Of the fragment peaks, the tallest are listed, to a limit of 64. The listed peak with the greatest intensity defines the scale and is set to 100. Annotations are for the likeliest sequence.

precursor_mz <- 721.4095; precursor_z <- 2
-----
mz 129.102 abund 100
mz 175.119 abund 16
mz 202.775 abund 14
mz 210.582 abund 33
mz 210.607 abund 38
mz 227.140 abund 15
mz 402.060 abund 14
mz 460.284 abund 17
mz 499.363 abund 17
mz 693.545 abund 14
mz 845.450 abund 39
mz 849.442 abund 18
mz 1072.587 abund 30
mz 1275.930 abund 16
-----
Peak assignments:
* 175.119 = y1
* 460.284 = b8-18(2+)
* 845.450 = y8
* 1072.587 = y10
Possible peptides:
1. KLQNLNLLSGGER	90%
Mods: none; Calculated mass: 1440.8049 Da; Intensity explained: 27%; Cleavages seen: 3 of 12; Precursor neutral mass: 1440.804 Da; Order taken from the database: K1-Q3, N4-L5, N6-E12

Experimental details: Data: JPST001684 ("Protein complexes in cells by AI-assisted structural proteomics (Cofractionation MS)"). The sample comes from Bacillus subtilis subsp. subtilis str. 168. Sample conditions: strain: 168. Peptides were generated by digestion with trypsin. Recorded on Q Exactive.